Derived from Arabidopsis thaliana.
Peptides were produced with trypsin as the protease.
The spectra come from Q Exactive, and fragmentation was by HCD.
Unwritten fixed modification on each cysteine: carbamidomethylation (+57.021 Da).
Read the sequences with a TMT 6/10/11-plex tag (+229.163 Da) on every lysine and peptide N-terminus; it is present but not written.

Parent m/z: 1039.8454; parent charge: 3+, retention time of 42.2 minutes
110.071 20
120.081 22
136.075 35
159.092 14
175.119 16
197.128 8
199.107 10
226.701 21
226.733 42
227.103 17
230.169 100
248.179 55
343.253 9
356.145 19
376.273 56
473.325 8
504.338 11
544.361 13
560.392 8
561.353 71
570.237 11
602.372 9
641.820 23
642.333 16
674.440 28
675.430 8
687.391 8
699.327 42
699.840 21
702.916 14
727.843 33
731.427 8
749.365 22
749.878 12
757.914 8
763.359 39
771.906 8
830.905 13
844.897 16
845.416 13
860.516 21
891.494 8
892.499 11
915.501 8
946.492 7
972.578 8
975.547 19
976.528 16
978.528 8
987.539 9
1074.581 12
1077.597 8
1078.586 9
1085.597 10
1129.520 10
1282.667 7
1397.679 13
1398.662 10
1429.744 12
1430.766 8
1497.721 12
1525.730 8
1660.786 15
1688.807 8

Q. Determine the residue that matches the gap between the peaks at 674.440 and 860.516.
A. Gap 186.076: tryptophan (W), residue mass 186.079.

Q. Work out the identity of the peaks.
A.
  376.273 y(1) +K
  504.338 y(2) +Q
  561.353 y(3) +G
  674.440 y(4) +I
  860.516 y(5) +W
  975.547 y(6) +D
  1074.581 y(7) +V
  1429.744 y(10) +PEQ[Deamidated]
  1282.667 b(9)
  641.820 b(9)++
  1397.679 b(10) +D
  699.327 b(10)++
  727.843 b(11)++ +G
  1525.730 b(12) +A
  763.359 b(12)++
  1688.807 b(13) +Y
  844.897 b(13)++
  1129.520 b(18)++
  1497.721 a(12)
  1660.786 a(13)
  199.107 int(PE-CO)
  227.103 int(PE)
  356.145 int(PEQ[Deamidated])
  570.237 int(PEQ[Deamidated]VD)
  120.081 imm. F
  136.075 imm. Y
  159.092 imm. W
  230.169 intact tag
  642.333 b(9)++ 13C
  699.840 b(10)++ 13C
  1398.662 b(10) 13C
  1430.766 y(10) 13C

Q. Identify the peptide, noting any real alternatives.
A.
  GGRPEFFFDDGAYPEQ[Deamidated]VDWIGQK (strong)

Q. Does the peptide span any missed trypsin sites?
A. None.

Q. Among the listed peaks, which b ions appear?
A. b9, b10, b11, b12, b13 and b18.

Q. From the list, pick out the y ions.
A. y1, y2, y3, y4, y5, y6, y7 and y10.

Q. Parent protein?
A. Uncharacterized protein At2g37660, chloroplastic (At2g37660, O80934), residues 164 to 186; number of other genes with the same peptide: 3.